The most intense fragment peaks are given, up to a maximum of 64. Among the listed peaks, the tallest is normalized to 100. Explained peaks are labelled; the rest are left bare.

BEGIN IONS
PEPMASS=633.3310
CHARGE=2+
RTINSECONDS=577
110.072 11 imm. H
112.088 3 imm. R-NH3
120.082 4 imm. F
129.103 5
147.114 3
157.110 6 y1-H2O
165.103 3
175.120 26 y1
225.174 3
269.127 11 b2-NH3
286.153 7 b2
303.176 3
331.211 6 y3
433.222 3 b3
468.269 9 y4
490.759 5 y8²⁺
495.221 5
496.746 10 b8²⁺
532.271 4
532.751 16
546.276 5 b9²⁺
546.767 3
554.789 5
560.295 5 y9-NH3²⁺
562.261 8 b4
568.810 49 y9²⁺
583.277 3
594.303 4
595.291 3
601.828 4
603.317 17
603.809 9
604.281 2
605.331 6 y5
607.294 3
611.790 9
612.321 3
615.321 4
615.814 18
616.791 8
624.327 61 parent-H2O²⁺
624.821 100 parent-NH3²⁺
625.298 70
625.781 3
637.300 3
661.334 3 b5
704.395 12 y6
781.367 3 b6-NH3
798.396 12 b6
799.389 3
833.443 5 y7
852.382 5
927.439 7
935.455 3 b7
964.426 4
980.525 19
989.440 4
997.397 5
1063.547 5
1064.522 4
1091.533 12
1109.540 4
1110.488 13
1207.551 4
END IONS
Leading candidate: ERFEVHHGVR
Probability: 99%
Formula: C55H84N20O15
Theoretical neutral mass: 1264.6425 Da
Precursor error: +3.9 ppm
Intensity explained: 56%
Protein match: Chaperone protein ClpB (clpB, A0A4P6HKD8)
Location: 360-369
Precursor neutral mass: 1264.647 Da
Order taken from the database: none

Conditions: Sample conditions: material: cells; genotype: wild type; treatment: electron donor: methanol; dose: 20 mM; medium: sulfate basal medium with cobalt and vitamin B12; time: mid-exponential phase. Digestion: trypsin. Acquired on Orbitrap Exploris 480 with HCD.